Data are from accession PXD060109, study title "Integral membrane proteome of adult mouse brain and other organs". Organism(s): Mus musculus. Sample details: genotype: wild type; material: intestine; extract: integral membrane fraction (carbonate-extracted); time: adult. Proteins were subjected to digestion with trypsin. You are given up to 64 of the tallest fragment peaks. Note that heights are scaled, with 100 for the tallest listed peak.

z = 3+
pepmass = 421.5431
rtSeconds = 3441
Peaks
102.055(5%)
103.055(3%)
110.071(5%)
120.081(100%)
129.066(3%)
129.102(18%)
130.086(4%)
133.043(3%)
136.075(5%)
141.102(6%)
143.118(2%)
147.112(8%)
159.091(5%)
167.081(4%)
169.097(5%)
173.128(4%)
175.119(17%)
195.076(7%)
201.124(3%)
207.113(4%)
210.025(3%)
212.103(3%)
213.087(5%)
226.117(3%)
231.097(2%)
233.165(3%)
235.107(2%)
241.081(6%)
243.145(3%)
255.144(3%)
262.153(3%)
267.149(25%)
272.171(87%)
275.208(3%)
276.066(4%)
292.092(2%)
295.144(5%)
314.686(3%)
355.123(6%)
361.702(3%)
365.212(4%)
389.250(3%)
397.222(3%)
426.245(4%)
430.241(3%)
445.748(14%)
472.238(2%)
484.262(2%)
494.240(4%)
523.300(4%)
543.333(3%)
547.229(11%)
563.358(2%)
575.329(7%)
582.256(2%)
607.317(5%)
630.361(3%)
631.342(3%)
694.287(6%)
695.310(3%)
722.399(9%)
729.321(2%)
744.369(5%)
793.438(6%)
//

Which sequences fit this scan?
EENPAFWNKK
Match confidence: secure, 99%

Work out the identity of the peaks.
102.06  a1
120.08  immonium F
129.10  y1-H2O
130.09  y1-NH3
147.11  y1
159.09  immonium W
231.10  a2
241.08  b2-H2O
275.21  y2
355.12  b3-H2O
361.70  y5^2
389.25  y3
397.22  y6^2
445.75  y7^2
575.33  y4
722.40  y5
793.44  y6

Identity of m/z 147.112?
The signal at m/z 147.112 is annotated y1: the last residue (K), charge 1+.

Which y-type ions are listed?
y1, y2, y3, y4, y5, y6 and y7.